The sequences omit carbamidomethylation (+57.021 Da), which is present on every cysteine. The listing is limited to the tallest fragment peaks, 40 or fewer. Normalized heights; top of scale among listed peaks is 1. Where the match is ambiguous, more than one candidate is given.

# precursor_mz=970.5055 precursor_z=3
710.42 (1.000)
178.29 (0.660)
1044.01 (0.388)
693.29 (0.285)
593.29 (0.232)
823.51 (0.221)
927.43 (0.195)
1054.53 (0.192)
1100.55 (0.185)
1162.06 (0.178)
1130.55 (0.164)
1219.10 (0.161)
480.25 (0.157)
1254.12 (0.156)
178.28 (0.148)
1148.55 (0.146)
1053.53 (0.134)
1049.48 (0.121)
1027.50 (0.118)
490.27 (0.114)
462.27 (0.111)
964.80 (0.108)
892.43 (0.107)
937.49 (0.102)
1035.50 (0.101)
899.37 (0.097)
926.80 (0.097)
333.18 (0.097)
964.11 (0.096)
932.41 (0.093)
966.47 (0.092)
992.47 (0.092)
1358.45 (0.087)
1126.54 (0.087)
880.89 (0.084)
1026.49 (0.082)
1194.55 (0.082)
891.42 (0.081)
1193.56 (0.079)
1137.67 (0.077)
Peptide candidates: {"SM(+15.99)AAQAVEQVVEQGQSLSNILPPLQQK": 0.60}
Measured neutral mass: 2908.495 Da
Ions assigned:
y6	710.42
y7	823.51
y10	1137.67
b9	932.41
b11	1130.55

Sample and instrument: The sample originates from Escherichia coli. The sample: fraction: peptide SEC fraction 7. Protein cleavage by trypsin. Acquisition: HCD on Orbitrap Fusion Lumos.